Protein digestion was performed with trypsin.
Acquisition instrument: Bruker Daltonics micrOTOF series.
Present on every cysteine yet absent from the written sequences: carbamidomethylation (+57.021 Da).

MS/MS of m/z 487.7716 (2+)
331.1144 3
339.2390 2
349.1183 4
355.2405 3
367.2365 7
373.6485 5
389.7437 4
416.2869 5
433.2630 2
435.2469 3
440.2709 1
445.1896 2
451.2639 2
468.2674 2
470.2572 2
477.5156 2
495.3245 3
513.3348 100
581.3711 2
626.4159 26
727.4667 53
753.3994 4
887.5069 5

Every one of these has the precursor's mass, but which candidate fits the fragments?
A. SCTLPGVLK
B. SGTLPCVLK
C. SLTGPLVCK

It's A: SCTLPGVLK. Counting the matched b and y ions gives 6 for A, 1 for B and 1 for C.

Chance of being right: 0.99
Assigned peaks: 513.3348 y5+ | 727.4667 y7+ | 626.4159 y6+ | 416.2869 y4+ | 887.5069 y8+ | 349.1183 b3+ | 435.2469 y8-H2O++ | 355.2405 y7-H2O++